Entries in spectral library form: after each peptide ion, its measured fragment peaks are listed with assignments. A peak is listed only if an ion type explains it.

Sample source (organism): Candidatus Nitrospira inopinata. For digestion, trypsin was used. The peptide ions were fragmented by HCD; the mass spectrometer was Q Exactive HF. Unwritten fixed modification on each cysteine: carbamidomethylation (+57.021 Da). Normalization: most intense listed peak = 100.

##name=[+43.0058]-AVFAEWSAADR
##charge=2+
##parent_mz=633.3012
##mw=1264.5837
      m/z INTENSITY       ion
  102.056         3 E immonium
  115.051        18        b1
  120.081        45 F immonium
  158.093         4    y1-NH3
  159.092         5 W immonium
  175.119        49        y1
  186.124        20        a2
  191.118        15 int. FA-CO
  201.087         5   int. AE
  214.119       100        b2
  219.113        19   int. FA
  219.150         9 int. VF-CO
  247.145         7   int. VF
  273.120         5    y2-NH3
  290.146         8        y2
  318.182         9  int. VFA
  333.193         6        a3
  344.159         4    y3-NH3
  348.156        18  int. FAE
  361.187        60        b3
  415.195         4    y4-NH3
  432.223        42        b4
  519.254        45        y5
  561.269         5        b5
  688.309         4    y6-NH3
  705.333        62        y6
  816.364         8    b7-H2O
  834.376        52        b7
  905.413        63        b8
 1052.482        46        y9
 1151.547         5       y10
Est. probability: 90%

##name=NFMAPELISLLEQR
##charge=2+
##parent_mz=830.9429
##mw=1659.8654
      m/z INTENSITY       ion
  120.081        27 F immonium
  175.119        22        y1
  227.103        11   int. PE
  234.124        45        a2
  262.119        46        b2
  303.178        10        y2
  340.188        13  int. PEL
  375.150         5    b3-H2O
  376.132         8    b3-NH3
  393.160        46        b3
  599.348         5     y10++
  745.422        20        y6
  858.508        14        y7
  971.593        10        y8
 1197.686       100       y10
 1268.724        27       y11
 1399.768        15       y12
Est. probability: 99%